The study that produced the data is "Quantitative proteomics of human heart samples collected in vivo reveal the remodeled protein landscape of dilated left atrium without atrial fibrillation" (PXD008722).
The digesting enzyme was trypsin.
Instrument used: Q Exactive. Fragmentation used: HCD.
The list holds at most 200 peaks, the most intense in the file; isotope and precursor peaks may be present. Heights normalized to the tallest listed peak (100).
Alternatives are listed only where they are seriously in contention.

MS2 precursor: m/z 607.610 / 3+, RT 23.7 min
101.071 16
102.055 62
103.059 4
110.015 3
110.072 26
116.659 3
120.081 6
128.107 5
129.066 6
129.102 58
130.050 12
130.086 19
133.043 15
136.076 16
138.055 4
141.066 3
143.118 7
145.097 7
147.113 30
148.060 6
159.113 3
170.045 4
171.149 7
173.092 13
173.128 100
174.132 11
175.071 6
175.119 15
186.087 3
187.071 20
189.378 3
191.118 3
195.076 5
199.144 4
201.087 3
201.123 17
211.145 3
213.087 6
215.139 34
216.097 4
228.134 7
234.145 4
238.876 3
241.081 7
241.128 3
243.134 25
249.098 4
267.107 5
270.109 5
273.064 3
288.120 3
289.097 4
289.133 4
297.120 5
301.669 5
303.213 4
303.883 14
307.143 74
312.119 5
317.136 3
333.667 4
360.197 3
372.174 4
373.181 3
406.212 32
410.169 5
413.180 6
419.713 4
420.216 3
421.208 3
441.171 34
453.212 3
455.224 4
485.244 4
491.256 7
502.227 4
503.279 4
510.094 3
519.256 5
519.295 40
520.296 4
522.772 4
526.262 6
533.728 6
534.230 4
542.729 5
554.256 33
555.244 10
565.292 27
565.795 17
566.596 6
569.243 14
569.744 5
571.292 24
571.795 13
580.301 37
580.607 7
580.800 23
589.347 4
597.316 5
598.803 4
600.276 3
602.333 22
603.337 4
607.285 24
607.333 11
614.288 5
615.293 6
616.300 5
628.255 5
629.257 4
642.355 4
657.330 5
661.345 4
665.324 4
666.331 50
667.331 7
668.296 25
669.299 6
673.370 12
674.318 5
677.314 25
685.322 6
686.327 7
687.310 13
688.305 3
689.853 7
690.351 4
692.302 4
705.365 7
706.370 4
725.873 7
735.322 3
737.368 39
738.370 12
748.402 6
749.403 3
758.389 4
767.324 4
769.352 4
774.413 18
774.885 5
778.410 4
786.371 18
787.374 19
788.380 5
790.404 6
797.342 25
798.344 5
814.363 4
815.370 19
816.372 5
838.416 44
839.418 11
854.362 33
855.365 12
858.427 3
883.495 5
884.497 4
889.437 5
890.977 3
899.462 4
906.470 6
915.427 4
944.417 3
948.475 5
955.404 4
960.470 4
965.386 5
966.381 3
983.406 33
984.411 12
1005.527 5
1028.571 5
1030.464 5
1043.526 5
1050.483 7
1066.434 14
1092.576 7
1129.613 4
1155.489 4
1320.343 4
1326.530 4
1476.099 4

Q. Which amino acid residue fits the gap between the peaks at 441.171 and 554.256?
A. The match is leucine or isoleucine (L/I): gap 113.085, residue mass 113.084.

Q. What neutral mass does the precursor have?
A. 1819.808 Da, from (m/z − 1.00728) × 3.

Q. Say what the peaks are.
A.
mz,ion
147.113,y1
307.143,y2
406.212,y3
519.295,y4
666.331,y5
333.667,y5++
737.368,y6
838.416,y7
419.713,y7++
175.071,b2
441.171,b4
554.256,b5
668.296,b6
797.342,b7
854.362,b8
983.406,b9
542.729,b10++
1155.489,b11
129.102,y1-H2O
130.086,y1-NH3
289.133,y2-H2O
602.333,y5-CH4SO
301.669,y5-CH4SO++
673.370,y6-CH4SO
774.413,y7-CH4SO
815.370,y14-NH3++
965.386,b9-H2O
1066.434,b10-H2O
533.728,b10-H2O++
569.243,b11-H2O++
413.180,a4
526.262,a5
769.352,a7
270.109,int. GET-H2O
288.120,int. GET
360.197,int. M[+15.9949]LV
102.055,E immonium
110.072,H immonium
133.043,C(cam) immonium
103.059,E immonium iso1
420.216,y7++ iso1
520.296,y4 iso1
534.230,b10-H2O++ iso1
569.744,b11-H2O++ iso1
603.337,y5-CH4SO iso1
667.331,y5 iso1
669.299,b6 iso1
738.370,y6 iso1
798.344,b7 iso1
839.418,y7 iso1
855.365,b8 iso1
966.381,b9-H2O iso1
984.411,b9 iso1

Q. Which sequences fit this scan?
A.
- SSEHINEGETAM[+15.9949]LVC[+57.0215]K, 0.99

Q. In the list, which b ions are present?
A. b2, b4, b5, b6, b7, b8, b9, b10 and b11.

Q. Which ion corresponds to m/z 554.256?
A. The peak at m/z 554.256 is b5: the first 5 residues (SSEHI), charge 1+.

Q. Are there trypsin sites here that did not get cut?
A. It has none.

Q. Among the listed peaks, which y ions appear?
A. y1, y2, y3, y4, y5, y6 and y7.